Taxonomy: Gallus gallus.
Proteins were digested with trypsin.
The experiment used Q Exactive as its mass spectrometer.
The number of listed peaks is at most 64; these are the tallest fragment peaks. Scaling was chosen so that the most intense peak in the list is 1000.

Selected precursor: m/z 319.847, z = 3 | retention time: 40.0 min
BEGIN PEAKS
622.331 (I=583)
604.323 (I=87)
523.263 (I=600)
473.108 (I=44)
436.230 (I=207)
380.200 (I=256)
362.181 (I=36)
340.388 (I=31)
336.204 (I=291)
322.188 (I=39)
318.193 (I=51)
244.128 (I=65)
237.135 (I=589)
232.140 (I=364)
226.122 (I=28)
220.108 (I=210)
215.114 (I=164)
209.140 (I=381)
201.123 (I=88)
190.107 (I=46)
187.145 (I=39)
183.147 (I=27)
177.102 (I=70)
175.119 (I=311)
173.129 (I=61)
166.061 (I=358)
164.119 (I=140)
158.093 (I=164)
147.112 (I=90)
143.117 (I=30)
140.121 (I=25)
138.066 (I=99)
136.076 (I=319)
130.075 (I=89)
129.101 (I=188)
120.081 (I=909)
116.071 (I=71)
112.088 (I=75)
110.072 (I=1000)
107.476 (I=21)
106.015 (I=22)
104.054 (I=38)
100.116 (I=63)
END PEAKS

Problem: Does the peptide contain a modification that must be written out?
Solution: No, there is none to report.

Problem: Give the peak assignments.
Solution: 175.119 = y1+, 232.140 = y2+, 190.107 = y3++, 436.230 = y4+, 523.263 = y5+, 622.331 = y6+, 380.200 = y7++, 336.204 = b3+, 158.093 = y1-NH3+, 215.114 = y2-NH3+, 362.181 = y3-NH3+, 604.323 = y6-H2O+, 318.193 = b3-H2O+, 209.140 = internal VH-CO, 237.135 = internal VH, 244.128 = internal VSG, 110.072 = Imm-H, 112.088 = Imm-R-NH3, 120.081 = Imm-F

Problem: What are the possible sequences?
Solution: VVHVSGFGR
Estimated confidence: very high, 99%

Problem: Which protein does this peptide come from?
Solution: Dihydrolipoyl dehydrogenase (RCJMB04_3f8, Q5ZM32), residues 146 to 154 (other genes whose proteins hold it: 1).

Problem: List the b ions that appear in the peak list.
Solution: b3.

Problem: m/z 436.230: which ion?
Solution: m/z 436.230 is identified as y4+, representing the last 4 residues (GFGR), charge 1+.